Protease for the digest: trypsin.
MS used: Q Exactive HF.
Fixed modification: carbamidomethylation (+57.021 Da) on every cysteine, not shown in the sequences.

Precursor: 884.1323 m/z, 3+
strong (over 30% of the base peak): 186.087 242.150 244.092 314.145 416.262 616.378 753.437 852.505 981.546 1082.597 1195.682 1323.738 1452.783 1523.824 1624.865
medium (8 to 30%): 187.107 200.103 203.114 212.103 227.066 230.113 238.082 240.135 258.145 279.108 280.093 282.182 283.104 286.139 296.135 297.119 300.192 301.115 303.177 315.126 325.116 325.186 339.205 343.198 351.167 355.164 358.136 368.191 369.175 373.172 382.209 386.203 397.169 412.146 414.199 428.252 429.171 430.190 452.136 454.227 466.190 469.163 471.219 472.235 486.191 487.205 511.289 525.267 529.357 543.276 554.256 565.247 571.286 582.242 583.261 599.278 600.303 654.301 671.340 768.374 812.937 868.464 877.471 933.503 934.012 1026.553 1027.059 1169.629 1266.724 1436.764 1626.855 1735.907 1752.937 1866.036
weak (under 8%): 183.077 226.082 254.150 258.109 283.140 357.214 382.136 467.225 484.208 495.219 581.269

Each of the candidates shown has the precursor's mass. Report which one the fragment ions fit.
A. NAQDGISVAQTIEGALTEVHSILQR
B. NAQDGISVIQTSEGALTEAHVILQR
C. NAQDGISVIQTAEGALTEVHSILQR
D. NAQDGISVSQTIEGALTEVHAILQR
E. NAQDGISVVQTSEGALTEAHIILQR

C
Matched b and y ions per candidate: 19 for A, 15 for B, 22 for C, 11 for D and 10 for E.

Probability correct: 99%
Fragment assignments:
186.087: b2
187.107: int(SV)
200.103: int(AQ)
212.103: int(QT-H2O)
230.113: int(QT)
240.135: int(GIS-H2O)
242.150: int(IQ)
244.092: int(QD)
258.109: int(AEG)
258.145: int(GIS)
282.182: int(ISV-H2O)
286.139: int(DGI)
296.135: b3-H2O
297.119: b3-NH3
300.192: int(ISV)
301.115: int(QDG)
303.177: y2
314.145: b3
325.186: int(IQT-H2O)
343.198: int(IQT)
357.214: int(GISV)
373.172: int(DGIS)
412.146: b4-NH3
414.199: int(QDGI)
416.262: y3
428.252: int(SVIQ)
429.171: b4
430.190: int(QTAE)
467.225: int(TEVH)
469.163: b5-NH3
486.191: b5
571.286: a6
581.269: b6-H2O
599.278: b6
616.378: y5
753.437: y6
812.937: y15^2
852.505: y7
933.503: y17^2
934.012: y17^2 M+1
981.546: y8
1026.553: y19^2
1027.059: y19^2 M+1
1082.597: y9
1195.682: y10
1266.724: y11
1323.738: y12
1452.783: y13
1523.824: y14
1624.865: y15
1735.907: y16-NH3
1752.937: y16